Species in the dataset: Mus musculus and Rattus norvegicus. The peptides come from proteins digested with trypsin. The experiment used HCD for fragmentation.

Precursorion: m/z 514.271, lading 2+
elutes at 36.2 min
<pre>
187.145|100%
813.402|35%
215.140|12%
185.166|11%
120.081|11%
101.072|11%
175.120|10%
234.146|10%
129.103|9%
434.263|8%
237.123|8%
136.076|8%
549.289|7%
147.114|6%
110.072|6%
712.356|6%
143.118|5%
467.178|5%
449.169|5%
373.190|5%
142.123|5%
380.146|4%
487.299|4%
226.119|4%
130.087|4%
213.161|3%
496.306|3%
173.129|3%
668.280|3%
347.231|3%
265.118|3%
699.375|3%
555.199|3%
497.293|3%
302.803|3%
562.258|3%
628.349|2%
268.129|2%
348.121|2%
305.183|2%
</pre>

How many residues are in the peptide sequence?
Length: 9 residues.

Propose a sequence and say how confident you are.
TITYDSLSK
Confidence: 0.99
Not ruled out: none

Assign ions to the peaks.
187.145 (a2), 813.402 (y7), 215.140 (b2), 234.146 (y2), 129.103 (y1-H2O), 434.263 (y4), 237.123 (internal-TY-CO), 136.076 (Imm-Y), 549.289 (y5), 147.114 (y1), 712.356 (y6), 467.178 (internal-TYDS), 380.146 (internal-TYD), 130.087 (y1-NH3), 347.231 (y3), 265.118 (internal-TY)

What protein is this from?
Leucine-rich repeat transmembrane protein FLRT3 (Flrt3, Q8BGT1, Mus musculus), residues 118 to 126; it is shared, with other genes numbering 1.

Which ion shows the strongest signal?
m/z 187.145 is a2: the first 2 residues (TI), charge 1+, minus CO.

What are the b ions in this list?
b2.

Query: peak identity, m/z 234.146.
The ion y2 gives the peak at m/z 234.146; it corresponds to the last 2 residues (SK), charge 1+.